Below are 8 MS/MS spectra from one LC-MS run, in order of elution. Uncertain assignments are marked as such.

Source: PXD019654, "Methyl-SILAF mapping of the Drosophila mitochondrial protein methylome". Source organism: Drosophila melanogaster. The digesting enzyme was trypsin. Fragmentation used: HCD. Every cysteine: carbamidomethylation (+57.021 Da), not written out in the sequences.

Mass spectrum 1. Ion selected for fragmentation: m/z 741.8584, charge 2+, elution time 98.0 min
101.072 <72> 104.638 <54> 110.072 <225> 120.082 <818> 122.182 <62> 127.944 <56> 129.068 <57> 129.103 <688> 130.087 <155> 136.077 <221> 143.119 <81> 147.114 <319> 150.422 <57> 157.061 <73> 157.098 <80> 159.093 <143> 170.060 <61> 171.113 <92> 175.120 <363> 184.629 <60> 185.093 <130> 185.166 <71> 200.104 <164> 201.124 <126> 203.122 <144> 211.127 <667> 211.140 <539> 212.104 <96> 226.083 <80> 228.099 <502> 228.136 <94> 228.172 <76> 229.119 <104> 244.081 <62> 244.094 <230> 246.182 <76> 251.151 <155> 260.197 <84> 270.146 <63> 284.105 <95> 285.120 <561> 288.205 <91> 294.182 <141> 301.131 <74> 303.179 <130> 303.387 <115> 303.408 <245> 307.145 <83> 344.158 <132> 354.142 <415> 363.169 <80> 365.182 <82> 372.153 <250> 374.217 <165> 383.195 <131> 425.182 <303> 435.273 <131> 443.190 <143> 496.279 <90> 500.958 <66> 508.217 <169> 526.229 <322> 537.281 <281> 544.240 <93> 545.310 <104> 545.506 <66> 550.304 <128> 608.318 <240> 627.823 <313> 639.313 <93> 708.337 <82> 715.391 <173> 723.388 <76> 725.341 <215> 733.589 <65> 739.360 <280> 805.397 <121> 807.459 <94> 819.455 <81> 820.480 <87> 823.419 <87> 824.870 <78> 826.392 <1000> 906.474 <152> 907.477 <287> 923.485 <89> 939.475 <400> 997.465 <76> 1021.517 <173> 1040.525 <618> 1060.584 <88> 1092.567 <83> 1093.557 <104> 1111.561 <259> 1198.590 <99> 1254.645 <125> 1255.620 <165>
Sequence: [+27.9949]-AGAGSATLSMAYAGAR (90%)
Modifications: formylation on the N-terminus
Molecular formula: C61H99N19O22S
Mass error: +6.0 ppm
Cleavages seen: 13 of 15
Protein's organism: Drosophila melanogaster
Peaks accounted for: a2+ = 129.07; imm Y = 136.08; b2+ = 157.06; y1+ = 175.12; a3+ = 200.10; LS internal = 201.12; b3+ = 228.10; b4+ = 285.12; y3+ = 303.18; a5+ = 344.16; b5-H2O+ = 354.14; AYAG internal = 363.17; b5+ = 372.15; y4+ = 374.22; b6-H2O+ = 425.18; b6+ = 443.19; b7-H2O+ = 526.23; y5+ = 537.28; b7+ = 544.24; y6+ = 608.32; b8-H2O+ = 639.31; y7+ = 739.36; y8+ = 826.39; y9+ = 939.48; y10+ = 1040.53; y11-H2O+ = 1093.56; y11+ = 1111.56; y12+ = 1198.59; y13+ = 1255.62

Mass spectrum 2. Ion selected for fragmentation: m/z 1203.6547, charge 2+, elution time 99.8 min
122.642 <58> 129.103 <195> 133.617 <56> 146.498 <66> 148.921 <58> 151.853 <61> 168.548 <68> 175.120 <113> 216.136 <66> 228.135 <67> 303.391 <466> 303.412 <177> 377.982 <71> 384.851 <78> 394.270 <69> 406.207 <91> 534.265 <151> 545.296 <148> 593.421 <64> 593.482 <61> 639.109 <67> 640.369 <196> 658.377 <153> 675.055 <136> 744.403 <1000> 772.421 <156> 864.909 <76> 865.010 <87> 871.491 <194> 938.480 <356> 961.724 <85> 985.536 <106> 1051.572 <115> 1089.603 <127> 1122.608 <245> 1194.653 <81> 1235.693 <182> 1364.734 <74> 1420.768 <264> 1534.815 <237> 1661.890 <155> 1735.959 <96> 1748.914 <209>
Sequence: LDTSKLNVNGGAIALGHPLGASGSR selected as M+1 (98%)
Modifications: none
Molecular formula: C102H173N33O34
Cleavages seen: 13 of 24
Protein's organism: Drosophila melanogaster
Peaks accounted for: y1+ = 175.12; SK internal = 216.14; LN internal = 228.14; y4+ = 406.21; y6+ = 534.27; b5+ = 545.30; b6-H2O+ = 640.37; b6+ = 658.38; y8+ = 744.40; b7+ = 772.42; b8+ = 871.49; y10+ = 938.48; b9+ = 985.54; y11+ = 1051.57; y12+ = 1122.61; y13+ = 1235.69; y16+ = 1420.77; y17+ = 1534.82; b17+ = 1661.89

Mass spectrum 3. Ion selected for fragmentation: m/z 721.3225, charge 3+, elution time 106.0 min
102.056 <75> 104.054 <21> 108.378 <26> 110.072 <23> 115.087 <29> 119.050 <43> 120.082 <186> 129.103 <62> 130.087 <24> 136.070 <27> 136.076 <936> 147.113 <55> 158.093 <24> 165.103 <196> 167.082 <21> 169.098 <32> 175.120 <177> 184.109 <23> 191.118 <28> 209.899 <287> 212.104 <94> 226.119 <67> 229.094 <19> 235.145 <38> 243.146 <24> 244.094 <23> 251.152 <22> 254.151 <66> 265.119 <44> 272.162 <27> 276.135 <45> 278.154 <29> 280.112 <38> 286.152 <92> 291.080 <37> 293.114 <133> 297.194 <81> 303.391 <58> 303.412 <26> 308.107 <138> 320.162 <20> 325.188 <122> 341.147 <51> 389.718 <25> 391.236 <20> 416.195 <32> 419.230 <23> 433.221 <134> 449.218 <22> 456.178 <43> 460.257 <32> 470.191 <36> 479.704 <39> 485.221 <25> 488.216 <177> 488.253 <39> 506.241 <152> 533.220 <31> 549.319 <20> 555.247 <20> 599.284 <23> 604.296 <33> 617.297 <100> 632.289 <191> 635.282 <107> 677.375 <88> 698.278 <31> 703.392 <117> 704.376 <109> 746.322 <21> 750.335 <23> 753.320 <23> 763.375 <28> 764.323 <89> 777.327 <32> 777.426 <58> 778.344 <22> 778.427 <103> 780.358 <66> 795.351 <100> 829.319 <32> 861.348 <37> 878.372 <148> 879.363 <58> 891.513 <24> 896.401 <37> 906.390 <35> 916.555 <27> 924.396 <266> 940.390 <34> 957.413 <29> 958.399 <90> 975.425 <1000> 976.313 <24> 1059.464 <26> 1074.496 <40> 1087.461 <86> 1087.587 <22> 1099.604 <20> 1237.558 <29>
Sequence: FCPAGVYEYVPNEEGGNMK selected as M+1 (99%)
Modifications: only the fixed ones
Molecular formula: C95H137N23O31S2
Cleavages seen: 14 of 18
Protein's organism: Drosophila melanogaster
Peaks accounted for: imm E = 102.06; imm M = 104.05; imm F = 120.08; y1-H2O+ = 129.10; y1-NH3+ = 130.09; imm Y = 136.08; y1+ = 147.11; PA internal = 169.10; PN-CO internal = 184.11; PN internal = 212.10; PAG internal = 226.12; GGN internal = 229.09; NE internal = 244.09; YE-CO internal = 265.12; y2+ = 278.15; a2+ = 280.11; YE internal = 293.11; b2+ = 308.11; GVY internal = 320.16; PAGV internal = 325.19; PNE internal = 341.15; y4+ = 449.22; YEY internal = 456.18; PNEE internal = 470.19; y9-NH3++ = 479.70; y9++ = 488.22; PAGVY internal = 488.25; y5+ = 506.24; b5+ = 533.22; VYEY internal = 555.25; a6+ = 604.30; PAGVYE internal = 617.30; b6+ = 632.29; y6+ = 635.28; y7-H2O+ = 746.32; y7+ = 764.32; b7+ = 795.35; y8-NH3+ = 861.35; y8+ = 878.37; a8+ = 896.40; b8-H2O+ = 906.39; b8+ = 924.40; y9-H2O+ = 957.41; y9-NH3+ = 958.40; y9+ = 975.43; a9+ = 1059.46; y10+ = 1074.50; b9+ = 1087.46; y11+ = 1237.56

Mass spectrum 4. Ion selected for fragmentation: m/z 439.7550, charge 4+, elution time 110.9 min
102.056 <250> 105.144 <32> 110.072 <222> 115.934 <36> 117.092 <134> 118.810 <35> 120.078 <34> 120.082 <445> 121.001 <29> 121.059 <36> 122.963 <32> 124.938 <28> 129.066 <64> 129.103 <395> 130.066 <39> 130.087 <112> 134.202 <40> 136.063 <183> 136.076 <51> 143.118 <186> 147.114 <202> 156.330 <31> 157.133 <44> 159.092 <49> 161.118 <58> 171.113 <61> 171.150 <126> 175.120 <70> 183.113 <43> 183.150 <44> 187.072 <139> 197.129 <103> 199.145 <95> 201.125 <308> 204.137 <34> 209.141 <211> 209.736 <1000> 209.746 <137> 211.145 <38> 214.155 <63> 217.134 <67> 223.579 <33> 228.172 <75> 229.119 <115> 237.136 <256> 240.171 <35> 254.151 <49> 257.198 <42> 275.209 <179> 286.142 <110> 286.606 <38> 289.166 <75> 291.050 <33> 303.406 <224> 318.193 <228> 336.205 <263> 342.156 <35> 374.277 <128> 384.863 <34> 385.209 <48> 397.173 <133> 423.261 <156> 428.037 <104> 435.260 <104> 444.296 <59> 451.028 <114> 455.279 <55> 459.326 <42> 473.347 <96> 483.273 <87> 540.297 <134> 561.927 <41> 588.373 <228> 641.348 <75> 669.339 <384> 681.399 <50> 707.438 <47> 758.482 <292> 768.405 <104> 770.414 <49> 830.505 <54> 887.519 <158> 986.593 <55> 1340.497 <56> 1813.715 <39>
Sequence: HVVFGEVVEGLDVVKK selected as M+2 (99%)
Modifications: none
Molecular formula: C81H132N20O23
Cleavages seen: 13 of 15
Peaks accounted for: imm E = 102.06; imm H = 110.07; imm F = 120.08; y1-H2O+ = 129.10; y1-NH3+ = 130.09; y1+ = 147.11; a2+ = 209.14; b2+ = 237.14; y2-H2O+ = 257.20; y2+ = 275.21; GEV internal = 286.14; b3-H2O+ = 318.19; b3+ = 336.21; y3+ = 374.28; GEVV internal = 385.21; y8-H2O++ = 435.26; a4+ = 455.28; y4+ = 473.35; b4+ = 483.27; b5+ = 540.30; y5+ = 588.37; a6+ = 641.35; b6+ = 669.34; y7+ = 758.48; b7+ = 768.41; y8+ = 887.52; y9+ = 986.59

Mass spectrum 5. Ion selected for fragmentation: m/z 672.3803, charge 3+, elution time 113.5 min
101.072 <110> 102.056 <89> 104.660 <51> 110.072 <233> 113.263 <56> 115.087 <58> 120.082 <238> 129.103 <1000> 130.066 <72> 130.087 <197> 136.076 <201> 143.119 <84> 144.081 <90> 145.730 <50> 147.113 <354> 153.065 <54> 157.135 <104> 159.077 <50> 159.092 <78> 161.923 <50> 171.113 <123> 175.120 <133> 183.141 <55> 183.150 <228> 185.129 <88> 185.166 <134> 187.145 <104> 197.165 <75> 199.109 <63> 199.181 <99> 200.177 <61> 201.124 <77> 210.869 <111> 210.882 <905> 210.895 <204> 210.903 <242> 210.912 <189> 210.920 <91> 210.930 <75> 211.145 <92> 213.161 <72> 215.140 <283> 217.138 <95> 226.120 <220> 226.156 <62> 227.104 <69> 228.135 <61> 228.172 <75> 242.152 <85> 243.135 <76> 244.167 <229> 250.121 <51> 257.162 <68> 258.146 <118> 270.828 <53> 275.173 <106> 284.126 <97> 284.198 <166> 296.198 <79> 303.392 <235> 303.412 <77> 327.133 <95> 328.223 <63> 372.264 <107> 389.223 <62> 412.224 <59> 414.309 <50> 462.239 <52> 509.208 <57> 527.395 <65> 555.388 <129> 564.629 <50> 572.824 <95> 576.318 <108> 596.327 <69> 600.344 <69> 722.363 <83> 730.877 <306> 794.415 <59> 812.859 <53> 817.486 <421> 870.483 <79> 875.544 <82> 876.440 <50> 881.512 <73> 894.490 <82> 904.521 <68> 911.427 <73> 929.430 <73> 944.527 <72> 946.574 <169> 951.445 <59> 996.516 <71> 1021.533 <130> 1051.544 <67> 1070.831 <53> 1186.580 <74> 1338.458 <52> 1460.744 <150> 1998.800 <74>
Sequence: KVTLIPGDGIGPEISAAVQK with a sodium ion in place of a proton (+21.982 Da) (unlocalised) (40%); else none of these (60%)
Peaks accounted for: imm Q = 101.07; y1-H2O+ = 129.10; y1-NH3+ = 130.09; y1+ = 147.11; a2+ = 200.18; b2-NH3+ = 211.15; b2+ = 228.17; y2-H2O+ = 257.16; y2-NH3+ = 258.15; y2+ = 275.17; a5+ = 527.40; b5+ = 555.39; y12++ = 596.33; y15-NH3++ = 722.36; y15++ = 730.88; b9+ = 881.51; y18++ = 894.49; y10+ = 1021.53; y15+ = 1460.74

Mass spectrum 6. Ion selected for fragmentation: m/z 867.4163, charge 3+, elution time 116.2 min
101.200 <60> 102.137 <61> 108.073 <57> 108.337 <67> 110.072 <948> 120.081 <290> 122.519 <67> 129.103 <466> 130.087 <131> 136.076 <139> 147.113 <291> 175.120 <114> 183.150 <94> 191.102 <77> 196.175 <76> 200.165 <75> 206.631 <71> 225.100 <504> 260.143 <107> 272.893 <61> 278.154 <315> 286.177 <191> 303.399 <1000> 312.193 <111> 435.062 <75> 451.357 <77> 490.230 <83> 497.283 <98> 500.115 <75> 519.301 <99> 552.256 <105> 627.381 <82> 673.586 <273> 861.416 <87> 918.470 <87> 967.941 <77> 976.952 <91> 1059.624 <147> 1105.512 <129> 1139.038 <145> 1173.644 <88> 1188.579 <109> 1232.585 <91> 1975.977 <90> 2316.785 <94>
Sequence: HSVNNPYSQ[+0.9840]FRDEYTLEQIMK (50%); else HSVN[+0.9840]NPYSQFRDEYTLEQIMK (20%); else HSVNN[+0.9840]PYSQFRDEYTLEQIMK (10%); else none of these (20%)
Peaks accounted for for the leading candidate: imm H = 110.07; imm F = 120.08; y1-H2O+ = 129.10; y1-NH3+ = 130.09; imm Y = 136.08; y1+ = 147.11; b2+ = 225.10; y2-H2O+ = 260.14; y2+ = 278.15; y4+ = 519.30; b5+ = 552.26; precursor-H2O+++ = 861.42; b16-H2O++ = 967.94; b16++ = 976.95; b18++ = 1105.51; y18++ = 1139.04; y19++ = 1188.58

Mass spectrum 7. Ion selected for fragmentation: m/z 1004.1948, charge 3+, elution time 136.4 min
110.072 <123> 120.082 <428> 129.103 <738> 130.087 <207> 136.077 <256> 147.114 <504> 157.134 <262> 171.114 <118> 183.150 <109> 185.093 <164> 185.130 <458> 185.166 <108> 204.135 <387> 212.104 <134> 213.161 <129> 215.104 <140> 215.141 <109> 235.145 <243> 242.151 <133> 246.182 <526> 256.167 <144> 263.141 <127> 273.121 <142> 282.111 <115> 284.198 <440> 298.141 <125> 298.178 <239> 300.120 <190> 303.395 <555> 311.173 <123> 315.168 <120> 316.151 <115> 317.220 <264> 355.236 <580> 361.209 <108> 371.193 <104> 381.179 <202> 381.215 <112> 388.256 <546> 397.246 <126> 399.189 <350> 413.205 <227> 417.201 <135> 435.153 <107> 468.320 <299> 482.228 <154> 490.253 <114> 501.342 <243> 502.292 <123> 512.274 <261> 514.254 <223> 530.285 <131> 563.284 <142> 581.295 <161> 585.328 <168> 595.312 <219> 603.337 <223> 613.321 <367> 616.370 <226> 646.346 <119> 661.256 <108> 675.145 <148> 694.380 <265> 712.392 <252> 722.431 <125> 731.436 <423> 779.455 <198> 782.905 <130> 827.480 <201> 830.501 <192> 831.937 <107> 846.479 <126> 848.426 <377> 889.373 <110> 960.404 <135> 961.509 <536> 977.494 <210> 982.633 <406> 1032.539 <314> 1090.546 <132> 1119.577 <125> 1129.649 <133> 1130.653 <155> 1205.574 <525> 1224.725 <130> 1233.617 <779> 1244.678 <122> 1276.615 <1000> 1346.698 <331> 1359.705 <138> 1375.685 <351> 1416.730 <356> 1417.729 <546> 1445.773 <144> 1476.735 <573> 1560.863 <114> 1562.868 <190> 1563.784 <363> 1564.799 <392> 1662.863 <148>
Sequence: KSTLTDMAIASGGIVFGDDADLVKLEDVK selected as M+2 (99%)
Modifications: none
Molecular formula: C131H218N32O46S
Cleavages seen: 19 of 28
Protein's organism: Drosophila melanogaster
Peaks accounted for: imm F = 120.08; y1-H2O+ = 129.10; y1-NH3+ = 130.09; y1+ = 147.11; y2+ = 246.18; AIA internal = 256.17; ASGG internal = 273.12; SGGI internal = 315.17; y3+ = 361.21; FGDD internal = 435.15; y4+ = 490.25; y5-H2O+ = 585.33; y5+ = 603.34; b6+ = 646.35; y6+ = 731.44; y7+ = 830.50; y15++ = 831.94; b8+ = 848.43; b9+ = 961.51; b10+ = 1032.54; b11+ = 1119.58; y10+ = 1129.65; y10+ 13C = 1130.65; b13+ = 1233.62; y11+ = 1244.68; b14+ = 1346.70; y12+ = 1359.71; y13+ = 1416.73; y13+ 13C = 1417.73; b15+ = 1445.77; y14+ = 1563.78; y14+ 13C = 1564.80; y15+ = 1662.86

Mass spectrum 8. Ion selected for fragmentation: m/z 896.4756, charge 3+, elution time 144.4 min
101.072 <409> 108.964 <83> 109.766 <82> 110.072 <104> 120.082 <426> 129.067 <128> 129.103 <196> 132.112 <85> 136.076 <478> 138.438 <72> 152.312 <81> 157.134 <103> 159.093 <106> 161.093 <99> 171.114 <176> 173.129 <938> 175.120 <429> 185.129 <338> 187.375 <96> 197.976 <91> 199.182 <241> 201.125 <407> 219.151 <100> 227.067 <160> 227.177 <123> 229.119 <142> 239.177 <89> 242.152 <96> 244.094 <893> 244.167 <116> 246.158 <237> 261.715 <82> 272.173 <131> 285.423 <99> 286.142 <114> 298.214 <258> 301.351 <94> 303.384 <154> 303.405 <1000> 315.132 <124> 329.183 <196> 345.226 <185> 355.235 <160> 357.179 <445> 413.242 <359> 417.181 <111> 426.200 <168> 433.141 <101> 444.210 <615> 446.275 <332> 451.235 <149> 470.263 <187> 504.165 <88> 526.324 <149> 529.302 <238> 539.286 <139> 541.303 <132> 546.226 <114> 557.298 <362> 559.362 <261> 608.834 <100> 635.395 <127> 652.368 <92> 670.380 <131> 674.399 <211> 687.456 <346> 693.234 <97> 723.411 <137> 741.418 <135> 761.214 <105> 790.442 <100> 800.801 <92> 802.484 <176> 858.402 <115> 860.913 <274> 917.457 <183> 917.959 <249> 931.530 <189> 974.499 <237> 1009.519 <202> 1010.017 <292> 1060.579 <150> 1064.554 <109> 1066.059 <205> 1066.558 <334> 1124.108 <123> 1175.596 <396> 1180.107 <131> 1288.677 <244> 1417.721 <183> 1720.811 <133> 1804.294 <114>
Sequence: SLQDIIAILGMDELS[+27.9949]EEDKLTVAR (90%)
Modifications: formylation on S15
Molecular formula: C115H195N29O42S
Mass error: +11.7 ppm
Cleavages seen: 20 of 23
Peaks accounted for: imm Q = 101.07; a2+ = 173.13; y1+ = 175.12; b2+ = 201.13; y2+ = 246.16; IIA internal = 298.21; b3+ = 329.18; y3+ = 345.23; AILG internal = 355.24; LQD internal = 357.18; DIIA internal = 413.24; LGMD internal = 417.18; b4-H2O+ = 426.20; GMDE internal = 433.14; b4+ = 444.21; y4+ = 446.28; LQDI internal = 470.26; a5+ = 529.30; b5-H2O+ = 539.29; b5+ = 557.30; y5+ = 559.36; b6-H2O+ = 652.37; b6+ = 670.38; y6+ = 687.46; b7-H2O+ = 723.41; b7+ = 741.42; y7+ = 802.48; y15++ = 860.91; y16++ = 917.46; y16++ 13C = 917.96; y8+ = 931.53; y18++ = 1009.52; y18++ 13C = 1010.02; y9+ = 1060.58; y19++ = 1066.06; y19++ 13C = 1066.56; y10+ = 1175.60; y21++ = 1180.11; y11+ = 1288.68; y12+ = 1417.72; y15+ = 1720.81